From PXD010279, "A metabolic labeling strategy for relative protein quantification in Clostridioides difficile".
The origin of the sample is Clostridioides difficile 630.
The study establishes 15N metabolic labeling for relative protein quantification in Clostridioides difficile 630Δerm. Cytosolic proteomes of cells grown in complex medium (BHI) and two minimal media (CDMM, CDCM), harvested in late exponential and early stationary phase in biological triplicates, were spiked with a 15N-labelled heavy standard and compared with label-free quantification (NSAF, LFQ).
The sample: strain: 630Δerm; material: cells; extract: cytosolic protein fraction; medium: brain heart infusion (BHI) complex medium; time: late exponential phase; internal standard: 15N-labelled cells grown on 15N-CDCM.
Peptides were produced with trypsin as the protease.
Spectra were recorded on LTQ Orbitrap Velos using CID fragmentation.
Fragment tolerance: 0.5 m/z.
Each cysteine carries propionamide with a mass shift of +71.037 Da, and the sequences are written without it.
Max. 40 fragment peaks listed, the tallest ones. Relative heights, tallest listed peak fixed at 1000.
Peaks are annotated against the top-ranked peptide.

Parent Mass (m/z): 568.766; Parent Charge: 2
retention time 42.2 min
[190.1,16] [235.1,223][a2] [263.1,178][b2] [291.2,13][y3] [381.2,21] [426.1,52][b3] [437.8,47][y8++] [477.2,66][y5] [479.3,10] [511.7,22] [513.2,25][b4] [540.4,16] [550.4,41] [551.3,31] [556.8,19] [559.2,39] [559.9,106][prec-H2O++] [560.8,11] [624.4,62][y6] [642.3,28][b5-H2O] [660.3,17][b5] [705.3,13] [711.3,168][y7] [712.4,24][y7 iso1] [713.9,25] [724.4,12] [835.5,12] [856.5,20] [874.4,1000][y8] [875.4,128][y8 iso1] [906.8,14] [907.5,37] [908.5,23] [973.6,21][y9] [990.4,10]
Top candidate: YVYSFGEGSK (prob. 99%)
Calculated monoisotopic mass: 1135.5186 Da | Intensity explained: 85% | Bond coverage: 6 of 9 | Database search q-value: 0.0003 | Taxon: Clostridioides difficile | Precursor neutral mass: 1135.517 Da